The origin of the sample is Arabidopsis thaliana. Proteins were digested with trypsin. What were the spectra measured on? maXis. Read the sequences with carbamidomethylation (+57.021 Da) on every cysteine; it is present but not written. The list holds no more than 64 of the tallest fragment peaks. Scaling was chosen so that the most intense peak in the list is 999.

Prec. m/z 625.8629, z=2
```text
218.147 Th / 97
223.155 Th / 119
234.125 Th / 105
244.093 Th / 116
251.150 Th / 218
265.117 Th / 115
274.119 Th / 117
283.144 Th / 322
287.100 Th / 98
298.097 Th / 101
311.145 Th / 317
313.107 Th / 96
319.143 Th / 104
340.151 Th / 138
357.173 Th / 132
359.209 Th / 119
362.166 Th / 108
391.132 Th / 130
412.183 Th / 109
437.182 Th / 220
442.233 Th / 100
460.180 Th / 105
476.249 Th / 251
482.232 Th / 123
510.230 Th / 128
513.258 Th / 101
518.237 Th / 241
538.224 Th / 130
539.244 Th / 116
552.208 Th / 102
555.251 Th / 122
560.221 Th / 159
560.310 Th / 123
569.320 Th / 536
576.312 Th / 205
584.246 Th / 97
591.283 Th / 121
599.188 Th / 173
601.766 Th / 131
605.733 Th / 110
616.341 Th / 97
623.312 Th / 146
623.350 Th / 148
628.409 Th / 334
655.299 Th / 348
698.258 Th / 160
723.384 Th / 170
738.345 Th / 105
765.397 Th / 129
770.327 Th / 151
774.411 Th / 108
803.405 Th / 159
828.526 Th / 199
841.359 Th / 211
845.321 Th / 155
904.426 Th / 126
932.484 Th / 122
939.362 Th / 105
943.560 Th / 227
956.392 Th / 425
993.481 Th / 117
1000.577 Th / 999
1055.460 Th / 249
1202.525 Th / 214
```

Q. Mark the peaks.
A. y9 (1000.58); y10²⁺ (569.32); y5 (628.41); y8 (943.56); b2 (251.15); y7 (828.53); b6 (623.31); b5 (510.23); a5 (482.23); y10-H2O²⁺ (560.31); a2 (223.16)

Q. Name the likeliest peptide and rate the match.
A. IHGDSLLQIVR [confident, 99%]

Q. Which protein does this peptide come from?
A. Brefeldin A-inhibited guanine nucleotide-exchange protein 3 (BIG3, Q9LPC5), residues 166 to 176; number of other genes with the same peptide: 2.

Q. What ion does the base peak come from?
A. The ion observed at m/z 1000.577 is y9. It represents the last 9 residues (GDSLLQIVR), charge 1+.